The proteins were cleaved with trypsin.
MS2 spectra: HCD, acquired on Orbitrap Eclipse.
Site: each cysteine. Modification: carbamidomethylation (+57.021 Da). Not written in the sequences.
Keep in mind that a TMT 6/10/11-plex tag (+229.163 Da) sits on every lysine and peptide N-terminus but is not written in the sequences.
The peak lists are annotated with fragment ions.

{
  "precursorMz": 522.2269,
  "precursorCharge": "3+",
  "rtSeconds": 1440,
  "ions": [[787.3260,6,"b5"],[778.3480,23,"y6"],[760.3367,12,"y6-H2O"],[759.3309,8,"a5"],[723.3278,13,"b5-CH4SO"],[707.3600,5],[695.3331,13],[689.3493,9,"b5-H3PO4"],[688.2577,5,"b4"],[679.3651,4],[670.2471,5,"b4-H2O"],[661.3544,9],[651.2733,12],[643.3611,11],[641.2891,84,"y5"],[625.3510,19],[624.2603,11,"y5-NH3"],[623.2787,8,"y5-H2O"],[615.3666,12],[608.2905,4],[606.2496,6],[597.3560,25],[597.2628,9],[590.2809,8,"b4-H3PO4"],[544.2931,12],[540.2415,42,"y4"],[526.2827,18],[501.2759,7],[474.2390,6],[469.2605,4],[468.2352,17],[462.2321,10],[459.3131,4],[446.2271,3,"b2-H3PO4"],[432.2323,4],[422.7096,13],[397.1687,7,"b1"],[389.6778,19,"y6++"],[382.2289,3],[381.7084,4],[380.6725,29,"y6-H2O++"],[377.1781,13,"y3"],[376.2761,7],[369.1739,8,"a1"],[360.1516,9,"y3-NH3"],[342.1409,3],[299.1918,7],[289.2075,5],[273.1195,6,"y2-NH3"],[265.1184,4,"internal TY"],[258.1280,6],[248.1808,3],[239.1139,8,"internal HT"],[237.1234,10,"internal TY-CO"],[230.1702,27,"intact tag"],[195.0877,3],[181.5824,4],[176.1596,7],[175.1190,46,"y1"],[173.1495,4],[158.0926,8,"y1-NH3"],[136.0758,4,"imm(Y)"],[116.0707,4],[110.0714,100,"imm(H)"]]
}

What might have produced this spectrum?
S[+79.9663]M[+15.9949]SGVHTYSDR - near certain, 98%

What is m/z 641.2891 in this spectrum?
It is y5 at m/z 641.2891: the last 5 residues (TYSDR), charge 1+.

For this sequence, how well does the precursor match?
Theory gives m/z 522.2270; the error is then -0.2 ppm.